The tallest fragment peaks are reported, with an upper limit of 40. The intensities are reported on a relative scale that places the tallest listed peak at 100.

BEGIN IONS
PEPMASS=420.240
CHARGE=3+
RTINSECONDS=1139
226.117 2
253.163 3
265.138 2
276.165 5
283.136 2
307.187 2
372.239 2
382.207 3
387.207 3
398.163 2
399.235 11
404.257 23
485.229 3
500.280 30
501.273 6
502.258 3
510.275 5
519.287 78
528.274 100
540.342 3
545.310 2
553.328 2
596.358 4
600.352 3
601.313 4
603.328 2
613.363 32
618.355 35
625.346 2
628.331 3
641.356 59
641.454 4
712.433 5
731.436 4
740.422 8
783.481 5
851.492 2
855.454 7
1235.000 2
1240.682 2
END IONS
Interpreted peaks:
276.165 → y2
404.257 → y3
519.287 → y4
618.355 → y5
731.436 → y6
399.235 → b3
528.274 → b4
641.356 → b5
740.422 → b6
855.454 → b7
501.273 → y4-18
502.258 → y4-17
600.352 → y5-18
253.163 → b2-17
382.207 → b3-17
500.280 → a4
613.363 → a5
712.433 → a6
Proposed sequence: LREEIVDKTR
Confidence: 0.99
Not ruled out: none
Monoisotopic mass: 1257.7041 Da
Matched intensity: 87%
Backbone bonds with an ion: 6 of 9
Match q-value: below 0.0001
From protein: Periplakin (PPL, O60437)
Species: Homo sapiens
Order not fixed by the main ion series: L1-E3, T9-R10

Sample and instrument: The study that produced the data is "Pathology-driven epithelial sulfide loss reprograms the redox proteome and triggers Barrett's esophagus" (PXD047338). Sample: Homo sapiens. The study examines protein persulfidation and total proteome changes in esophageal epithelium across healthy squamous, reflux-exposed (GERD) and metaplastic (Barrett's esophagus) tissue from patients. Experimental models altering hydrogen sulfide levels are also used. enzyme=trypsin. Instrument: timsTOF Pro 2.